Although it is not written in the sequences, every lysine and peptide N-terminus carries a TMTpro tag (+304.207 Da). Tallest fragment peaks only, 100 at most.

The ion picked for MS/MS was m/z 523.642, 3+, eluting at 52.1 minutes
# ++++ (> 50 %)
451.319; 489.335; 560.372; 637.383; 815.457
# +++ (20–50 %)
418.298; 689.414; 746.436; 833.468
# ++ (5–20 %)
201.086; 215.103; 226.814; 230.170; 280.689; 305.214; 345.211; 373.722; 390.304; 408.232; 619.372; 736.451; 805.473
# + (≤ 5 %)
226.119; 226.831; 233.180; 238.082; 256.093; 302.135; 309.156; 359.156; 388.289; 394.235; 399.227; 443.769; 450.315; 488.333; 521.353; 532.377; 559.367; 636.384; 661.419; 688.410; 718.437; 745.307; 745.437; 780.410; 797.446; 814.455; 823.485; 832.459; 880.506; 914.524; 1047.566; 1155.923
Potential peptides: {"LAAEGSVDAK": "99%"}
PTMs: only the fixed ones
Chemical formula: C56[13C]14H119N13[15N]4O22
Share of listed intensity explained: 84%
Precursor neutral mass: 1567.904 Da
Explained peaks:
m/z 201.086: int(AE)
m/z 215.103: int(VD)
m/z 302.135: int(SVD)
m/z 305.214: cleaved tag
m/z 359.156: int(GSVD)
m/z 390.304: a1+
m/z 418.298: b1+
m/z 451.319: y1+
m/z 489.335: b2+
m/z 532.377: a3+
m/z 560.372: b3+
m/z 619.372: y3-H2O+
m/z 637.383: y3+
m/z 661.419: a4+
m/z 689.414: b4+
m/z 718.437: y4-H2O+
m/z 736.451: y4+
m/z 746.436: b5+
m/z 805.473: y5-H2O+
m/z 815.457: b6-H2O+
m/z 823.485: y5+
m/z 833.468: b6+
m/z 880.506: y6+
m/z 914.524: b7-H2O+
m/z 1047.566: b8+

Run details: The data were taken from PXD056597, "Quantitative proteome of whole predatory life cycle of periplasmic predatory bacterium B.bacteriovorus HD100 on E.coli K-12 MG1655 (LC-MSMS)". Organism: Bdellovibrio bacteriovorus HD100. Experimental condition: strain: HD100 and K-12 MG1655; material: cell pellet; genotype: wild type; medium: Ca/HEPES buffer. For digestion, trypsin was used. Spectrometer: Orbitrap Fusion Lumos.